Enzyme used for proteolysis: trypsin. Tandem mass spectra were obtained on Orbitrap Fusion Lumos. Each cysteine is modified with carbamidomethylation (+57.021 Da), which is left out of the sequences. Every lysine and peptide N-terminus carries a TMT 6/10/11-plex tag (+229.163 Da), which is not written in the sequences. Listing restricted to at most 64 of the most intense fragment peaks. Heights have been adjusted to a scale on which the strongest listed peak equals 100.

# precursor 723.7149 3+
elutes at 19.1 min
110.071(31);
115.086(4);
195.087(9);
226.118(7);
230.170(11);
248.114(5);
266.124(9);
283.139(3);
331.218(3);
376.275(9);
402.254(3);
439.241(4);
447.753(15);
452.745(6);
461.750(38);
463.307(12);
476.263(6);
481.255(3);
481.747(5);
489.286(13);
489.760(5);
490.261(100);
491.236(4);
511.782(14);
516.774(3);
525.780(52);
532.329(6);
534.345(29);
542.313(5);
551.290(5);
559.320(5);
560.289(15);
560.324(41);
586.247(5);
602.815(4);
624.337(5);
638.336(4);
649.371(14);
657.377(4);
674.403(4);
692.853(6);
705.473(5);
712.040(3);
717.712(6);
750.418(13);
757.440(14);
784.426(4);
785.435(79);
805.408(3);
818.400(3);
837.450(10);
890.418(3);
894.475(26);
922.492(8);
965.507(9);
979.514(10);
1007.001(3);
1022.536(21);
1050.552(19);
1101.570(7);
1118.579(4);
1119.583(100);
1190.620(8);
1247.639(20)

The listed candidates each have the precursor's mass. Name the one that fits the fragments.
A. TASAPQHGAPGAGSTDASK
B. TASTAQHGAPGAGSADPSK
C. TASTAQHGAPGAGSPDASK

Selected: A, TASAPQHGAPGAGSTDASK. Match counts for b and y ions: 29 for A, 6 for B and 9 for C.

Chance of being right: 99%
Labelled peaks: [(110.071, "imm H"), (195.087, "int. HG"), (226.118, "int. PQ"), (230.170, "tag ion"), (266.124, "int. QH"), (283.139, "int. GAPG"), (331.218, "b1"), (376.275, "y1"), (402.254, "b2"), (452.745, "b7-H2O++"), (461.750, "b7++"), (463.307, "y2"), (481.255, "b8-H2O++"), (481.747, "b8-NH3++"), (489.286, "b3"), (490.261, "b8++"), (491.236, "int. PQHGA"), (516.774, "b9-H2O++"), (525.780, "b9++"), (532.329, "a4"), (534.345, "y3"), (542.313, "b4-H2O"), (551.290, "y10-H2O++"), (560.324, "b4"), (602.815, "b11++"), (638.336, "b12++"), (649.371, "y4"), (657.377, "b5"), (692.853, "y13++"), (717.712, "parent-H2O+++"), (750.418, "y5"), (757.440, "a6"), (785.435, "b6"), (805.408, "y15++"), (818.400, "b16++"), (837.450, "y6"), (894.475, "y7"), (922.492, "b7"), (965.507, "y8"), (979.514, "b8"), (1022.536, "y9"), (1050.552, "b9"), (1101.570, "y10-H2O"), (1119.583, "y10"), (1190.620, "y11"), (1247.639, "y12")]